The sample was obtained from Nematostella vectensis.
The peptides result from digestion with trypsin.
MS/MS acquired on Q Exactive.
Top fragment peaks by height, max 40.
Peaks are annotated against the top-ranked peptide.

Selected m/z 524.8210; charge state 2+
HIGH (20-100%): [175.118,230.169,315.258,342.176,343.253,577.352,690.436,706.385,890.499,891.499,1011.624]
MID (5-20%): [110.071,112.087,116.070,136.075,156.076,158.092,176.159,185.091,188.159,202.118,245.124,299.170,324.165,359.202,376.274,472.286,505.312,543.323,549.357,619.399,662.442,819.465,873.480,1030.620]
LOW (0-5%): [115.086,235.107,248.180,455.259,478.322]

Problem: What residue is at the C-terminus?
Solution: Arginine (R)

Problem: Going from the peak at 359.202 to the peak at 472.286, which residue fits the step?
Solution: The residue mass of leucine or isoleucine (L/I) is 113.084, which matches the gap of 113.084.

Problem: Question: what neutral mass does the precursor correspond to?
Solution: It comes to 1047.627 Da, via (m/z − 1.00728) × 2.

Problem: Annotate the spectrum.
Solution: 175.118 y1 | 359.202 y3 | 472.286 y4 | 543.323 y5 | 706.385 y6 | 343.253 b1 | 577.352 b3 | 690.436 b4 | 158.092 y1-NH3 | 245.124 y2-NH3 | 342.176 y3-NH3 | 455.259 y4-NH3 | 315.258 a1 | 478.322 a2 | 549.357 a3 | 662.442 a4 | 185.091 int. PS | 235.107 int. YA | 112.087 R-NH3 immonium | 136.075 Y immonium | 230.169 intact tag

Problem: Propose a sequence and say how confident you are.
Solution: [+229.1629]-IYALPSR (confidence 99%)

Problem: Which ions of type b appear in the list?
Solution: b1, b3 and b4.

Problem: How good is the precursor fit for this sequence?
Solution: Theoretical m/z = 524.8213, thus error = -0.5 ppm.

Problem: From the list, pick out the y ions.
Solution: y1, y3, y4, y5 and y6.